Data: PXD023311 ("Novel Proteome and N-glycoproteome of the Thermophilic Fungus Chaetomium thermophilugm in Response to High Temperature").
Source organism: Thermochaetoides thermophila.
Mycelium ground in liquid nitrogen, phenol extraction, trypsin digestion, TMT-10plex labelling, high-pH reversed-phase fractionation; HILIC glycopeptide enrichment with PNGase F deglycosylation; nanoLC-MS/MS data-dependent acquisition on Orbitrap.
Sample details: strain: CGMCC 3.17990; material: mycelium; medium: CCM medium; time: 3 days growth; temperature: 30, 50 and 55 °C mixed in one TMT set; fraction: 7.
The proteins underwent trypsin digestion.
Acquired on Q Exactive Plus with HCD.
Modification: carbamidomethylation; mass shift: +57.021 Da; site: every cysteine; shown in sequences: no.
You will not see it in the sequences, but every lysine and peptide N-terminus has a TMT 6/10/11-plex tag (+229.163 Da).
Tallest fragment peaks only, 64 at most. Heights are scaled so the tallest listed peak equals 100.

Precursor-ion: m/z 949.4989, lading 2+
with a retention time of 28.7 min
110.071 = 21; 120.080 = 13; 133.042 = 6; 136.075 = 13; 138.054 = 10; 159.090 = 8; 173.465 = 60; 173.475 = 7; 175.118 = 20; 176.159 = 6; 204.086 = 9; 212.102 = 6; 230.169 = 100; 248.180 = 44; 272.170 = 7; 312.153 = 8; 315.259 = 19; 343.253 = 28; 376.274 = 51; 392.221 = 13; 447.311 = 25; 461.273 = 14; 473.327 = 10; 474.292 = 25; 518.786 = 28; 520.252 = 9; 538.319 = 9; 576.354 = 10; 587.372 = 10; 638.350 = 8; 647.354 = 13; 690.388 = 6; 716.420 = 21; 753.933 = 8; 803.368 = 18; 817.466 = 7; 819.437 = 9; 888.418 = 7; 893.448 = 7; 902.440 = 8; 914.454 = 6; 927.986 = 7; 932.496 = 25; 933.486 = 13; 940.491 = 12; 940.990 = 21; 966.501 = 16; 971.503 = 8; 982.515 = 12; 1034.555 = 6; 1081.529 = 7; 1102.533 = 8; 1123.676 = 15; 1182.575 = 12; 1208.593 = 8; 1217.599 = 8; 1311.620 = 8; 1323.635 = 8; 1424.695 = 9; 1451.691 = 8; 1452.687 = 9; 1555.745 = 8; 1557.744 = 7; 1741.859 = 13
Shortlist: {"LMLETDFENEAK": 0.99}
Modifications: only the fixed ones; Formula: C78[13C]8H138N16[15N]2O27S; Calculated monoisotopic mass: 1896.9909 Da; Mass error: -4.0 ppm; Share of listed intensity explained: 49%; Cleavages seen: 11 of 11; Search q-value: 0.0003; Protein match: ABC1 atypical kinase-like domain-containing protein (CTHT_0012150, G0S130); Protein positions: 312-323; Order not shown by the fragments: none
Peak labels: 120.080 immonium F, 230.169 whole tag, 315.259 a1, 343.253 b1, 376.274 y1, 447.311 y2, 474.292 b2, 576.354 y3, 587.372 b3, 690.388 y4, 716.420 b4, 817.466 b5, 819.437 y5, 932.496 b6, 940.491 p-18^2+, 940.990 p-17^2+, 966.501 y6, 1081.529 y7, 1182.575 y8, 1208.593 b8, 1311.620 y9, 1424.695 y10, 1451.691 b10, 1452.687 b10 iso1, 1555.745 y11